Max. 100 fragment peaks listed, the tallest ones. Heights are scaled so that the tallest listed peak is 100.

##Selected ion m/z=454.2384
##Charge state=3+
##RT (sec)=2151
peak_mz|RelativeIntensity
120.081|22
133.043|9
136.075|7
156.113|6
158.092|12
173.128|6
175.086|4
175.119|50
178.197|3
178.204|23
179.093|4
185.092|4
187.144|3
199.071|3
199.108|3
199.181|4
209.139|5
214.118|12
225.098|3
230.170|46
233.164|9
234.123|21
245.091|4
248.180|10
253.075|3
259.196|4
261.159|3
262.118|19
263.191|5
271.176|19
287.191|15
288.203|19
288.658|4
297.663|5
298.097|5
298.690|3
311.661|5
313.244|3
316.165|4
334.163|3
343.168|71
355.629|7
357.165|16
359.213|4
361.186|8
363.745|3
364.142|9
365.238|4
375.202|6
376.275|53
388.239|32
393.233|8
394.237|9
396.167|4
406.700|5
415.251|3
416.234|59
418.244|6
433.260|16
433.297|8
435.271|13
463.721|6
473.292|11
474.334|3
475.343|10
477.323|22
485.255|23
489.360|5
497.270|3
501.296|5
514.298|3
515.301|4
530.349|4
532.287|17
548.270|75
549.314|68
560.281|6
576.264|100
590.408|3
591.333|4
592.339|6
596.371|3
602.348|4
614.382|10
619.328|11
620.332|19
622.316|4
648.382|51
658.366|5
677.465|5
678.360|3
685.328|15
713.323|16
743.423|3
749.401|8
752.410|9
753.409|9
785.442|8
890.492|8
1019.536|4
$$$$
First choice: [TMT6plex]-GEC[Carbamidomethyl]HVNFIR [0.99]
Monoisotopic mass: 1359.6920 Da; Error: +1.0 ppm; Cleavages seen: 8 of 8; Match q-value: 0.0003; Precursor neutral mass: 1359.693 Da; Residues whose order the peaks leave open: none
Ion assignments: 175.119 [y1+ +R] | 288.203 [y2+ +I] | 435.271 [y3+ +F] | 549.314 [y4+ +N] | 648.382 [y5+ +V] | 785.442 [y6+ +H] | 287.191 [b1+ +[TMT6plex]-G] | 416.234 [b2+ +E] | 576.264 [b3+ +C[Carbamidomethyl]] | 713.323 [b4+ +H] | 357.165 [b4++] | 406.700 [b5++ +V] | 463.721 [b6++ +N] | 158.092 [y1-NH3+] | 271.176 [y2-NH3+] | 418.244 [y3-NH3+] | 532.287 [y4-NH3+] | 259.196 [a1+] | 388.239 [a2+] | 548.270 [a3+] | 685.328 [a4+] | 214.118 [VN internal] | 233.164 [FI-CO internal] | 234.123 [NF-CO internal] | 261.159 [FI internal] | 262.118 [NF internal] | 298.097 [C[Carbamidomethyl]H internal] | 361.186 [VNF internal] | 375.202 [NFI internal] | 120.081 [imm. F] | 133.043 [imm. C(cam)] | 230.170 [whole tag]

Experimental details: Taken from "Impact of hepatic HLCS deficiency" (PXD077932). Sample from Mus musculus. Sample conditions: run type: fraction series; material: liver; genotype: Hlcs floxed; time: 24 h fasted; tmt mix: eGFP-injected control and iCre-injected Hlcs liver knockout; fraction: 17. Proteins were proteolysed with trypsin. Instrument: Orbitrap Fusion Lumos, HCD.